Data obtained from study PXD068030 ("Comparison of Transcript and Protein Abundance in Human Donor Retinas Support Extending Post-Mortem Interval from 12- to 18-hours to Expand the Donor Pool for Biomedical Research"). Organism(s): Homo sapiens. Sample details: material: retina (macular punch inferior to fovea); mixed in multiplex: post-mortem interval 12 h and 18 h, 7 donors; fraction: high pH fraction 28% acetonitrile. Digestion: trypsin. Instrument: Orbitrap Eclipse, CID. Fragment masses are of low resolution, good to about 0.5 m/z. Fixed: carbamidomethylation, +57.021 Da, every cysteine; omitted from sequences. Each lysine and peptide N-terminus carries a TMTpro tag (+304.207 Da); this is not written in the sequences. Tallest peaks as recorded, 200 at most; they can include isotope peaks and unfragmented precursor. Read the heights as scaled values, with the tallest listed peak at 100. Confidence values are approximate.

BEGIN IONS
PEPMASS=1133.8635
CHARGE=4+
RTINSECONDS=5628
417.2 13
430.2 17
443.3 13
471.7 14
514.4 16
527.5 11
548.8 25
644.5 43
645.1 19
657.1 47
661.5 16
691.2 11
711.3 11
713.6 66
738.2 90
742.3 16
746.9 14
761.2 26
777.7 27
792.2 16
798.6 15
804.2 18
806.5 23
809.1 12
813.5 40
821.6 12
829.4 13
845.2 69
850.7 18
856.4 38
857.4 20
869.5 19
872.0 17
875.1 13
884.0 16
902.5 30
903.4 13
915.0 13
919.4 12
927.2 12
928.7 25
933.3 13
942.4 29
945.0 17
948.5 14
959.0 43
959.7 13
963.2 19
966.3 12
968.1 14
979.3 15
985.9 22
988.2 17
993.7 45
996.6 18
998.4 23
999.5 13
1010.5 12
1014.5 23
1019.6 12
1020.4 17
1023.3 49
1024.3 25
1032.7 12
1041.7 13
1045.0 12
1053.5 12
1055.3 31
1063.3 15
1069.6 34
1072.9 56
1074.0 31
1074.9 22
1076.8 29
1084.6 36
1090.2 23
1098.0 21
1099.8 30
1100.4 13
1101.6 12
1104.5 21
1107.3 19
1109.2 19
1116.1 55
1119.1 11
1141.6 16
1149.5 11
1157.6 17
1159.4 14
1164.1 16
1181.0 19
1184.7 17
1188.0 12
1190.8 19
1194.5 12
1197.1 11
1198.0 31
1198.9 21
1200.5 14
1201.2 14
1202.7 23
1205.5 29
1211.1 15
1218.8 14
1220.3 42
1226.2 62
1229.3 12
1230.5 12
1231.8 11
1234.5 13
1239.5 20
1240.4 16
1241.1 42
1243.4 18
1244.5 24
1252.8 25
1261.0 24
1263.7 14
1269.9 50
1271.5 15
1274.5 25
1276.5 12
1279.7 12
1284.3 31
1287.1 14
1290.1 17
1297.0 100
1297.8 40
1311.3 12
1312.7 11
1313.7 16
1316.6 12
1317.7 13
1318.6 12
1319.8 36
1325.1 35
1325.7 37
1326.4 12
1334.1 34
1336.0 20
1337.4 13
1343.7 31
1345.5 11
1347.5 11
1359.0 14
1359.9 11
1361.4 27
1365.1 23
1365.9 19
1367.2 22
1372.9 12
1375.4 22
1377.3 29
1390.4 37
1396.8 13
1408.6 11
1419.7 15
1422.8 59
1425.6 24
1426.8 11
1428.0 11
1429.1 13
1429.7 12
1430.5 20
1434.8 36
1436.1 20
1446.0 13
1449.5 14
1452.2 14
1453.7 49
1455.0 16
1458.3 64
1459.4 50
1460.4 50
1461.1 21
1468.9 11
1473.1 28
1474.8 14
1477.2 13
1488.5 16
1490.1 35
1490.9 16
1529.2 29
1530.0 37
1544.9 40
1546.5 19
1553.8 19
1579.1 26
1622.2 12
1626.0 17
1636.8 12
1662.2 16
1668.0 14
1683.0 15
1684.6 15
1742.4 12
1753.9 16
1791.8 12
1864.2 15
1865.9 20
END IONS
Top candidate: LHEEEIQELQAQIQEQHVQIDVDVSKPDLTAALR selected as M+1 (prob. 35%); or LHEEEIQ[Deamidated]ELQAQIQEQHVQIDVDVSKPDLTAALR (prob. 10%); or LHEEEIQELQAQIQ[Deamidated]EQHVQIDVDVSKPDLTAALR (prob. 10%); or LHEEEIQELQAQIQEQHVQ[Deamidated]IDVDVSKPDLTAALR (prob. 10%)
Interpreted peaks under the best match: y4 at 430.2, y6 at 644.5, y8 at 856.4, y11 at 1474.8, y11++ at 738.2, y13++ at 845.2, y16++ at 1023.3, y17++ at 1072.9, y20++ at 1269.9, y21++ at 1334.1, y22++ at 1390.4, y24++ at 1490.1, y24+++ at 993.7, b4 at 813.5, b5 at 942.4, b8 at 1312.7, b8++ at 657.1, b9++ at 713.6, b13 at 1865.9, b18++ at 1244.5, b24++ at 1579.1, b26+++ at 1226.2, b28+++ at 1297.0, b10 or y25++ at 1553.8, y8 13C at 857.4